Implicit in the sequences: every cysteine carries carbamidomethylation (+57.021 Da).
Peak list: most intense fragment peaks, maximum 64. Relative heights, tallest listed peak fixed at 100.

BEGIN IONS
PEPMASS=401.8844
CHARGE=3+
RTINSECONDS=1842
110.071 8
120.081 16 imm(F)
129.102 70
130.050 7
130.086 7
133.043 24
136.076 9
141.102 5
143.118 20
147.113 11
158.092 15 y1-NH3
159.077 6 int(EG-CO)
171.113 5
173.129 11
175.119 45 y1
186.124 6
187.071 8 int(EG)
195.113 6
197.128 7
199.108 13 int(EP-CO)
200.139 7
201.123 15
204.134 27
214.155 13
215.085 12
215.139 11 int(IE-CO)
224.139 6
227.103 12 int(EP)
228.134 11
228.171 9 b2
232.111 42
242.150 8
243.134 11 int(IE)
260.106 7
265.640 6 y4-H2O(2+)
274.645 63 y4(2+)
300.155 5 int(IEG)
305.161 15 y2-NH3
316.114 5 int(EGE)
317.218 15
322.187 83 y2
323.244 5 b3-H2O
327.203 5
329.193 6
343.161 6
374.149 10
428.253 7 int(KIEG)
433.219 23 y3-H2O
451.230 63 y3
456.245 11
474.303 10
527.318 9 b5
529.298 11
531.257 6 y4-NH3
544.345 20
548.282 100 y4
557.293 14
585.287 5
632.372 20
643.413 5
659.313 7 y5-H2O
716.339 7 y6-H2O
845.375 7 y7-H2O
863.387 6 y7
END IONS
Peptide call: VKIEGEPEFR
How sure: 0.99
Alternative assignments: none found
Precursor mass error: +1.5 ppm | Explained intensity: 54% | Cleavages seen: 7 of 9 | From protein: Periostin (POSTN, Q15063) | Protein's organism: Homo sapiens | Stretches of unproven order: V1-K2, E4-G5

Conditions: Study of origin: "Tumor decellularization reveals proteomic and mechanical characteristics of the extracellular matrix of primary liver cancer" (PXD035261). Organism of origin: Homo sapiens. Proteins were cut into peptides with trypsin. The peptide ions were fragmented by HCD; the mass spectrometer was Orbitrap Fusion Lumos.